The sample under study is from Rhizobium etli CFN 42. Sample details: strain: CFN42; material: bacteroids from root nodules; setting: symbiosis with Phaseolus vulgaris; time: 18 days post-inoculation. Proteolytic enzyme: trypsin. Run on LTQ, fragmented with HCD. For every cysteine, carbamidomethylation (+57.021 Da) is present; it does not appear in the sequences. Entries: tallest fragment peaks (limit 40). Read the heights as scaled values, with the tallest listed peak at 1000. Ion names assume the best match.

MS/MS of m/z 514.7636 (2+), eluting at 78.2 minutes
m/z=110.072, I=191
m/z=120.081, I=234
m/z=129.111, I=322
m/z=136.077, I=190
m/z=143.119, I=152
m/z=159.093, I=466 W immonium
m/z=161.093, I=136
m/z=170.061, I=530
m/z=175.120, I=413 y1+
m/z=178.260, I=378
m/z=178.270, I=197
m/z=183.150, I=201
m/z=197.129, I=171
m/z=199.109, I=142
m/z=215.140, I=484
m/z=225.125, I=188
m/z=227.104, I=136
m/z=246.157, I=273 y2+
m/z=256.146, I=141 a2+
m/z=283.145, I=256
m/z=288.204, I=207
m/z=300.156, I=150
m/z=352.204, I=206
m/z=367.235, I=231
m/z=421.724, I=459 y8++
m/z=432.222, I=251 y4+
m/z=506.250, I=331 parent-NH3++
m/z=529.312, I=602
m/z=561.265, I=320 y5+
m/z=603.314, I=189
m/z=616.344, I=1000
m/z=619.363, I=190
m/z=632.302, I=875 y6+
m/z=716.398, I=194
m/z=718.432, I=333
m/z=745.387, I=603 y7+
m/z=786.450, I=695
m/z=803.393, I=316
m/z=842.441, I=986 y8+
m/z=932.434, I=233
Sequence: WPLAEGEAR
Probability: 0.99
PTMs: none | Calculated monoisotopic mass: 1027.5087 Da | Precursor error: +3.8 ppm | Explained intensity: 38% | Bond coverage: 7 of 8 | Species: Rhizobium etli | Stretches of unproven order: G6-E7